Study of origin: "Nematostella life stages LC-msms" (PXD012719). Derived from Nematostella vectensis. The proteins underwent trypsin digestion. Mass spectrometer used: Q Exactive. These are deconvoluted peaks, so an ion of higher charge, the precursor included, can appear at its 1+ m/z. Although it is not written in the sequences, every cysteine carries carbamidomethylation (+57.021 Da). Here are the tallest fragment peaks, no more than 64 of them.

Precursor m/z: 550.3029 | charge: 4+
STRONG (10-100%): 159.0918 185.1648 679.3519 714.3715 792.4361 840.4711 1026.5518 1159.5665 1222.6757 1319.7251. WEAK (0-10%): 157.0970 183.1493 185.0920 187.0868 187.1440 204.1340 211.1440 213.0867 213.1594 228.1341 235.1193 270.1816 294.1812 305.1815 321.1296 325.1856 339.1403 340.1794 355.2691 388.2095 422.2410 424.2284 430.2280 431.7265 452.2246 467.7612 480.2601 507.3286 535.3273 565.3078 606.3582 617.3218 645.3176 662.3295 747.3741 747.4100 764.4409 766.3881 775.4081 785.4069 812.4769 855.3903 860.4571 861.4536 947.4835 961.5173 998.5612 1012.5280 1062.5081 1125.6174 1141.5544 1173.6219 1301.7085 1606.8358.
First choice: NSHILNLSPPLNLAPHWFK, 0.99
Elemental formula: C104H156N28O25 | Mass error: +1.3 ppm | Bond coverage: 15 of 18 | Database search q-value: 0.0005 | Neutral mass: 2197.182 Da | Order not fixed by the main ion series: N1-H3, N12-L13
Matched peaks: 1319.7251 = y11, 679.3519 = b6, 714.3715 = y5, 1222.6757 = y10, 159.0918 = Imm-W, 792.4361 = b7, 1026.5518 = b18^2, 565.3078 = b5, 764.4409 = a7, 339.1403 = b3, 452.2246 = b4, 294.1812 = y2, 480.2601 = y3, 606.3582 = internal PPLNLA, 235.1193 = internal PH, 183.1493 = internal PL-28, 861.4536 = b8-18, 1012.5280 = y8, 785.4069 = y6, 535.3273 = internal PPLNL, 325.1856 = internal PLN, 617.3218 = y4, 422.2410 = internal PPLN, 185.0920 = internal SP, 211.1440 = internal PL, 321.1296 = b3-18, 424.2284 = a4, 1125.6174 = y9, 340.1794 = b6^2, 431.7265 = b8-17^2, 662.3295 = b6-17, 157.0970 = internal SP-28, 228.1341 = internal LN, 388.2095 = b7-17^2, 775.4081 = b7-17